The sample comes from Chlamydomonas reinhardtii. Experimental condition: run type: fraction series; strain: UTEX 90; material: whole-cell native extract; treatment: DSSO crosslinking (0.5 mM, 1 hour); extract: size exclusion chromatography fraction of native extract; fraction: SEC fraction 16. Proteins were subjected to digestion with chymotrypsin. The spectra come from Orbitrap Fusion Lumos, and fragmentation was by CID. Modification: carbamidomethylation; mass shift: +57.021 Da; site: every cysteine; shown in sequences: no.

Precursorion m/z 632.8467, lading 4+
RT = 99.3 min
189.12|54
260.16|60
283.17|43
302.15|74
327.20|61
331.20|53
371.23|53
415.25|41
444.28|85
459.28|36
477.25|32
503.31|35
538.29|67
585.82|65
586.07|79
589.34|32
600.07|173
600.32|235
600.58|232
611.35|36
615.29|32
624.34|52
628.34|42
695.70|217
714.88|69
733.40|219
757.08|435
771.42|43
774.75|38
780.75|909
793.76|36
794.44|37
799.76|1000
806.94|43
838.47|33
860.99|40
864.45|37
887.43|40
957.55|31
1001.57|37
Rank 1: AGKDTSSLDAAIRAALADGKATLAAGL [90%]
Mods: none; Molecular formula: C107H186N32O38; Calculated monoisotopic mass: 2527.3606 Da; Mass error: -1.1 ppm; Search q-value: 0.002; Protein: Fe-assimilating protein 1 (h43, Q9LD42); Location: 102-128; Protein's organism: Chlamydomonas reinhardtii; Order not shown by the fragments: A1-A15, G19-T22
Peak identities: 189.12 -> y2 | 260.16 -> y3 | 331.20 -> y4 | 444.28 -> y5 | 714.88 -> b15²⁺ | 771.42 -> b16²⁺ | 806.94 -> b17²⁺ | 538.29 -> b17³⁺ | 864.45 -> b18²⁺ | 695.70 -> b22³⁺ | 733.40 -> b23³⁺ | 757.08 -> b24³⁺ | 780.75 -> b25³⁺ | 799.76 -> b26³⁺ | 628.34 -> precursor-H2O⁴⁺ | 327.20 -> int(AALA)